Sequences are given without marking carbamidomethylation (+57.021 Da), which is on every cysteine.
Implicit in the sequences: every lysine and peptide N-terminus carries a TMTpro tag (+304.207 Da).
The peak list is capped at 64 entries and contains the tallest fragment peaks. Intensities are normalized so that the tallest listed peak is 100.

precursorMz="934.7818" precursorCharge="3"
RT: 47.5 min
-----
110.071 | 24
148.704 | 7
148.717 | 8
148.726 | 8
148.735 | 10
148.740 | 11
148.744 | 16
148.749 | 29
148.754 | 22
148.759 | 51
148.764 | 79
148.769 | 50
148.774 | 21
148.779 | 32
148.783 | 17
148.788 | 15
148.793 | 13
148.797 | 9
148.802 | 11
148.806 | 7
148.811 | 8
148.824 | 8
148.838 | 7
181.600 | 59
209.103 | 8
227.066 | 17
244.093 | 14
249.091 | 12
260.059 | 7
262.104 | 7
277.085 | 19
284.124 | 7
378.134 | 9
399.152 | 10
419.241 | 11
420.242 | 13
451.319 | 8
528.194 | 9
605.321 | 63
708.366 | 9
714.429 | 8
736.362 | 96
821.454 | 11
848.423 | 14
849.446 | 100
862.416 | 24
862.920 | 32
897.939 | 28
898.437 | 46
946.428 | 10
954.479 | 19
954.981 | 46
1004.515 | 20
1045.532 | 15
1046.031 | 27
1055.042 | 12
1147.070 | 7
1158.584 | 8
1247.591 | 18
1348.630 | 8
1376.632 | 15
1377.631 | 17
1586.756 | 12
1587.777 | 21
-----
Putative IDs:
- DGQMLPGEDEPLHALVTANTM(+15.99)EN: very high, 99%
Molecular formula: C111[13C]7H189N29[15N]2O43S2 | Calculated mass: 2801.3173 Da | Precursor mass error: +2.3 ppm | Bond coverage: 12 of 22 | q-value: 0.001 | Species: Mus musculus | Specificity: one end was not made by the enzyme | Residues whose order the peaks leave open: G2-Q3, P6-D9, P11-L12, V16-N19, T20-M21, E22-N23
What each peak is: immonium H (110.071), y2-H2O (244.093), y2 (262.104), internal PGE (284.124), internal TM(+15.99)E (378.134), internal PGED (399.152), internal PLHA (419.241), b1 (420.242), internal PGEDE (528.194), b3 (605.321), a4 (708.366), b4 (736.362), a5 (821.454), b5 (849.446), b13(2+) (862.416), b13(2+) 13C (862.920), b14(2+) (897.939), b14(2+) 13C (898.437), b15(2+) (954.479), b17-H2O(2+) (1045.532), b17-NH3(2+) (1046.031), b19(2+) (1147.070), b9 (1247.591), a10 (1348.630), b10 (1376.632), b10 13C (1377.631), b12 (1586.756)

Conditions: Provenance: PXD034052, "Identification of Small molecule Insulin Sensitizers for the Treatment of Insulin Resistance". Species sampled: Mus musculus. Protease used: trypsin. The measurements used Orbitrap Eclipse as the mass spectrometer and HCD for fragmentation.